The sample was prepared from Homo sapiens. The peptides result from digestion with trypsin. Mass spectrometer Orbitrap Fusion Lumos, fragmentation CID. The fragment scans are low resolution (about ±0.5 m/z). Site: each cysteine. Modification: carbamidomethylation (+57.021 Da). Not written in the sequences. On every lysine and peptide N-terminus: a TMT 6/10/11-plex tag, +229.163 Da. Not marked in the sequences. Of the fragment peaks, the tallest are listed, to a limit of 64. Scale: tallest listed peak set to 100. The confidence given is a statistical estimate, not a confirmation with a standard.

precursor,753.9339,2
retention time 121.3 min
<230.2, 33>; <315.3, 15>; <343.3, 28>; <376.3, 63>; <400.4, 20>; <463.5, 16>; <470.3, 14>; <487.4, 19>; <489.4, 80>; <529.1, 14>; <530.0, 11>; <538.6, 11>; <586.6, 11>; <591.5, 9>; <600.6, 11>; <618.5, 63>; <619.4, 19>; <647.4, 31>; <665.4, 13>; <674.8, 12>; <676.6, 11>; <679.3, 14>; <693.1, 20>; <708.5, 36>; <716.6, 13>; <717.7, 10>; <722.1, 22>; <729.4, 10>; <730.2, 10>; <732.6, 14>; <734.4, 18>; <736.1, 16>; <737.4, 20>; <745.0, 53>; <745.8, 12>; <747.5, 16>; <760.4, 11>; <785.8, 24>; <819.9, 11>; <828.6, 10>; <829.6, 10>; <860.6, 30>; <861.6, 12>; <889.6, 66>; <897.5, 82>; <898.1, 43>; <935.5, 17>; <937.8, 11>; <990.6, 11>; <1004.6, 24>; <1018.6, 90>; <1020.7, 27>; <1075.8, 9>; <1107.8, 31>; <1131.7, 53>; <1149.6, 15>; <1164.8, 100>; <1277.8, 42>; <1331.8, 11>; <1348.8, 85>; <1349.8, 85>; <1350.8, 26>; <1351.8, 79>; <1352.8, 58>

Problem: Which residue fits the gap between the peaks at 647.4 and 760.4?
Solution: The interval measures 113.0 and matches leucine or isoleucine (L/I), residue mass 113.1.

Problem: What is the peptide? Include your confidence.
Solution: {"LGSCLEELK": "confident"}

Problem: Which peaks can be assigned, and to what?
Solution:
| m/z | ion |
|---|---|
| 315.3 | a1 |
| 343.3 | b1 |
| 376.3 | y1 |
| 400.4 | b2 |
| 487.4 | b3 |
| 489.4 | y2 |
| 618.5 | y3 |
| 619.4 | y3+i |
| 647.4 | b4 |
| 732.6 | a5 |
| 745.0 | prec-H2O²⁺ |
| 747.5 | y4 |
| 760.4 | b5 |
| 860.6 | y5 |
| 861.6 | y5+i |
| 889.6 | b6 |
| 990.6 | a7 |
| 1018.6 | b7 |
| 1020.7 | y6 |
| 1107.8 | y7 |
| 1131.7 | b8 |
| 1164.8 | y8 |

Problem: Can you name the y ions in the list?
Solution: y1, y2, y3, y4, y5, y6, y7 and y8.

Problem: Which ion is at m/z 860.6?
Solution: At m/z 860.6 the ion is y5, which denotes the last 5 residues (LEELK), charge 1+.